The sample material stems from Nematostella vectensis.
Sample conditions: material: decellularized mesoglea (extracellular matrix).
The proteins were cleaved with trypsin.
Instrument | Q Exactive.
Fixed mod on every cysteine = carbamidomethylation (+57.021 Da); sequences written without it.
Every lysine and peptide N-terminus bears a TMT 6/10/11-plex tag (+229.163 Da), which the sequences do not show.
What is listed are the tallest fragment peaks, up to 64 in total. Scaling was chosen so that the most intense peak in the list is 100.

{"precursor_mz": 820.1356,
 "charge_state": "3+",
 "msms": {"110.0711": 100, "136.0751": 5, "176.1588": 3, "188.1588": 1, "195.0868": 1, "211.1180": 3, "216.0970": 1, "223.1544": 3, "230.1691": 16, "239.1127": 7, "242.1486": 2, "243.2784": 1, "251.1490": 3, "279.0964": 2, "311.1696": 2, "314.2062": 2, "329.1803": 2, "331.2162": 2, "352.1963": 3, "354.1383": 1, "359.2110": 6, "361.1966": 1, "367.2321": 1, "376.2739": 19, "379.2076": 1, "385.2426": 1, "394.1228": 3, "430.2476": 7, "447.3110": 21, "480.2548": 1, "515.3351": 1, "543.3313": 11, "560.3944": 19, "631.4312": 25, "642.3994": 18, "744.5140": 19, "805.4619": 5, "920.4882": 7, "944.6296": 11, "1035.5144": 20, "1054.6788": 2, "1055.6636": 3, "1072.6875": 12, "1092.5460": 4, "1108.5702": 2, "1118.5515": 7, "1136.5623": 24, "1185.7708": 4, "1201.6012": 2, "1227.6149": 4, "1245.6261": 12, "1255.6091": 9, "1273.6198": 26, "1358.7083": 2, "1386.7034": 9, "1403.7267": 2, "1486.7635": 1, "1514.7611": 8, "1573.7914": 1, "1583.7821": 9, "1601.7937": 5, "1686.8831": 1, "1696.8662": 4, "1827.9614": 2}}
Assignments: 376.2739 -> y1, 447.3110 -> y2, 560.3944 -> y3, 631.4312 -> y4, 744.5140 -> y5, 944.6296 -> y7, 1072.6875 -> y8, 1185.7708 -> y9, 359.2110 -> b1, 430.2476 -> b2, 543.3313 -> b3, 642.3994 -> b4, 805.4619 -> b5, 920.4882 -> b6, 1035.5144 -> b7, 1136.5623 -> b8, 1273.6198 -> b9, 1386.7034 -> b10, 1514.7611 -> b11, 1601.7937 -> b12, 1827.9614 -> b14, 1054.6788 -> y8-H2O, 1055.6636 -> y8-NH3, 1118.5515 -> b8-H2O, 1255.6091 -> b9-H2O, 1583.7821 -> b12-H2O, 1696.8662 -> b13-H2O, 331.2162 -> a1, 515.3351 -> a3, 1108.5702 -> a8, 1245.6261 -> a9, 1358.7083 -> a10, 1486.7635 -> a11, 1573.7914 -> a12, 211.1180 -> internal-TH-CO, 216.0970 -> internal-QS, 223.1544 -> internal-HI-CO, 239.1127 -> internal-TH, 242.1486 -> internal-IQ, 251.1490 -> internal-HI, 279.0964 -> internal-YD, 311.1696 -> internal-IQS-H2O, 314.2062 -> internal-SLL, 329.1803 -> internal-IQS, 352.1963 -> internal-THI, 354.1383 -> internal-DTH, 379.2076 -> internal-HIQ, 385.2426 -> internal-SLLA, 394.1228 -> internal-YDD, 480.2548 -> internal-THIQ, 110.0711 -> imm H, 136.0751 -> imm Y, 230.1691 -> tag ion
Rank 1: EALVYDDTHIQSLLALAK
Assignment confidence: very strong, 99%
Mods: only the fixed ones; Molecular formula: C106[13C]8H186N24[15N]2O33; From protein: Tetratricopeptide repeat domain 21B (NEMVEDRAFT_v1g80474, A7RGG0); Location: 901-918; Precursor neutral mass: 2457.385 Da; Residues the ladder does not order: none